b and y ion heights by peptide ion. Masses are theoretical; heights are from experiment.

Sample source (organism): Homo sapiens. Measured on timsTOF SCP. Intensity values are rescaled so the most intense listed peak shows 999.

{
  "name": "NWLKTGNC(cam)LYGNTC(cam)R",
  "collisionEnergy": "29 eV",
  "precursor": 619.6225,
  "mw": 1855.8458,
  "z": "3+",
  "mz": [301.130, 350.692, 385.666, 414.214, 436.197, 487.729, 542.309, 550.240, 607.262, 722.327, 770.325, 778.869, 814.421, 871.909, 883.409, 974.451, 1087.535],
  "h": [435, 471, 542, 157, 414, 585, 157, 542, 699, 771, 999, 400, 400, 307, 243, 143, 64],
  "label": ["b(2)", "b(6)(2+)", "y(6)(2+)", "b(3)", "y(3)", "b(8)(2+)", "b(4)", "y(4)", "y(5)", "y(12)(2+)", "y(6)", "y(13)(2+)", "b(7)", "y(14)(2+)", "y(7)", "b(8)", "b(9)"]
}

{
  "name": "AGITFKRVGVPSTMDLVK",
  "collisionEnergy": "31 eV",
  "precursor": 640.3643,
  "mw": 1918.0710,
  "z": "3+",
  "mz": [246.181, 343.198, 359.265, 445.736, 474.292, 515.314, 651.366, 706.380, 793.412, 839.471, 873.531, 886.990, 890.465],
  "h": [905, 517, 635, 858, 564, 552, 999, 588, 670, 212, 517, 740, 740],
  "label": ["y(2)", "b(4)", "y(3)", "y(8)(2+)", "y(4)", "b(10)(2+)", "y(12)(2+)", "y(6)", "y(7)", "y(15)(2+)", "b(8)", "b(17)(2+)", "y(8)"]
}

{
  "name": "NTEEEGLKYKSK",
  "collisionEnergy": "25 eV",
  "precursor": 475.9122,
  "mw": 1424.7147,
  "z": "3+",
  "mz": [234.145, 327.203, 362.240, 451.217, 474.183, 476.777, 525.303, 541.298, 605.819, 640.312, 653.398, 656.343, 823.504],
  "h": [356, 620, 436, 356, 999, 528, 551, 941, 539, 562, 218, 689, 402],
  "label": ["y(2)", "y(5)(2+)", "y(3)", "b(8)(2+)", "b(4)", "y(8)(2+)", "y(4)", "y(9)(2+)", "y(10)(2+)", "b(11)(2+)", "y(5)", "y(11)(2+)", "y(7)"]
}

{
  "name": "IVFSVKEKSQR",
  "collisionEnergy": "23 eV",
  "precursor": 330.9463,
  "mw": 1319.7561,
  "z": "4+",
  "mz": [390.210, 518.305, 554.809, 647.347, 775.442],
  "h": [888, 999, 805, 860, 902],
  "label": ["y(3)", "y(4)", "y(9)(2+)", "y(5)", "y(6)"]
}

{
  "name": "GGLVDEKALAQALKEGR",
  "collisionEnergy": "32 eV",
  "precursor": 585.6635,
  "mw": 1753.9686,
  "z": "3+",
  "mz": [228.134, 232.140, 301.685, 327.203, 361.183, 401.233, 436.751, 442.230, 489.278, 493.293, 528.812, 571.272, 577.314, 592.859, 602.362, 657.380, 673.399, 697.904, 699.367, 714.894, 764.428, 770.404, 801.458, 872.495, 883.488, 954.525, 985.579, 1056.616, 1153.621],
  "h": [638, 241, 497, 235, 884, 350, 235, 230, 696, 565, 706, 293, 403, 450, 539, 476, 999, 256, 152, 361, 251, 115, 387, 314, 246, 272, 345, 131, 125],
  "label": ["b(3)", "y(2)", "y(5)(2+)", "b(4)", "y(3)", "y(7)(2+)", "y(8)(2+)", "b(5)", "y(4)", "y(9)(2+)", "y(10)(2+)", "b(6)", "b(12)(2+)", "y(11)(2+)", "y(5)", "y(12)(2+)", "y(6)", "b(14)(2+)", "b(7)", "y(13)(2+)", "y(14)(2+)", "b(8)", "y(7)", "y(8)", "b(9)", "b(10)", "y(9)", "y(10)", "b(12)"]
}

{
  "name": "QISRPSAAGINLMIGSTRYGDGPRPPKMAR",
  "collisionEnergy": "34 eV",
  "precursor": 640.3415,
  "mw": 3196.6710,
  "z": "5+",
  "mz": [242.150, 370.706, 377.197, 428.253, 485.283, 505.290, 505.292, 562.803, 602.344, 604.841, 670.361, 672.846, 699.397, 740.405, 868.464, 929.989],
  "h": [396, 715, 164, 603, 663, 612, 801, 792, 620, 740, 698, 698, 413, 431, 344, 999],
  "label": ["b(2)", "b(7)(2+)", "y(3)", "y(7)(2+)", "b(4)", "y(9)(2+)", "y(4)", "y(10)(2+)", "y(5)", "b(12)(2+)", "b(13)(2+)", "y(12)(2+)", "y(6)", "b(7)", "b(9)", "y(17)(2+)"]
}

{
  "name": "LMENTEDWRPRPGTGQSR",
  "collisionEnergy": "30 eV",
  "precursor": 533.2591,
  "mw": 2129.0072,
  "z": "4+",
  "mz": [245.132, 447.231, 478.257, 548.279, 649.347, 702.353, 763.364, 870.910, 878.927],
  "h": [330, 264, 933, 677, 578, 405, 999, 578, 182],
  "label": ["b(2)", "y(4)", "y(9)(2+)", "y(5)", "y(11)(2+)", "y(7)", "b(12)(2+)", "b(15)(2+)", "y(15)(2+)"]
}

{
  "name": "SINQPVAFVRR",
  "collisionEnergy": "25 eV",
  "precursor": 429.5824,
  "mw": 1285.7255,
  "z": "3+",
  "mz": [374.235, 422.761, 486.791, 543.812, 577.357, 648.394, 747.462, 844.515],
  "h": [541, 999, 354, 644, 451, 219, 142, 251],
  "label": ["y(6)(2+)", "y(7)(2+)", "y(8)(2+)", "y(9)(2+)", "y(4)", "y(5)", "y(6)", "y(7)"]
}